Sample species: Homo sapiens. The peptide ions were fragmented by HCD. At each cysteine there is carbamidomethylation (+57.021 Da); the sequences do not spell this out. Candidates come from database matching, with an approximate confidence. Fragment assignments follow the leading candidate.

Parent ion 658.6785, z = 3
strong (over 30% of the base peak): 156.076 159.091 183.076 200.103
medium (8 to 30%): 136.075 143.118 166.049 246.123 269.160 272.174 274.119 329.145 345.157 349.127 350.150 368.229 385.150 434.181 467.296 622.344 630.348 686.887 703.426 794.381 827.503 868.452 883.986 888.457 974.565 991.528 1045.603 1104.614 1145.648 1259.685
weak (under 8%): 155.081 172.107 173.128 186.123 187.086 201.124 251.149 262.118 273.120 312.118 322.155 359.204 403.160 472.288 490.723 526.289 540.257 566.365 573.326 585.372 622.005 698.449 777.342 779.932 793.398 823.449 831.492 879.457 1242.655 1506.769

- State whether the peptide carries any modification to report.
  None.

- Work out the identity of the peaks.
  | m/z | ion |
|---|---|
| 156.08 | y1 |
| 159.09 | immonium W |
| 172.11 | a2 |
| 183.08 | b2-NH3 |
| 200.10 | b2 |
| 246.12 | internal SW-CO |
| 251.15 | y2-H2O |
| 269.16 | y2 |
| 274.12 | internal SW |
| 312.12 | b3-NH3 |
| 329.15 | b3 |
| 368.23 | y3 |
| 385.15 | internal ESW-H2O |
| 403.16 | internal ESW |
| 467.30 | y4 |
| 566.37 | y5 |
| 573.33 | y10++ |
| 630.35 | y11++ |
| 686.89 | y12++ |
| 703.43 | y6 |
| 779.93 | y13++ |
| 823.45 | y14++ |
| 831.49 | y7 |
| 879.46 | y15-NH3++ |
| 1145.65 | y10 |
| 1242.66 | y11-NH3 |
| 1259.69 | y11 |

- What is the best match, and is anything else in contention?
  {"AQESWLNSNLQHVVVIH": 0.99}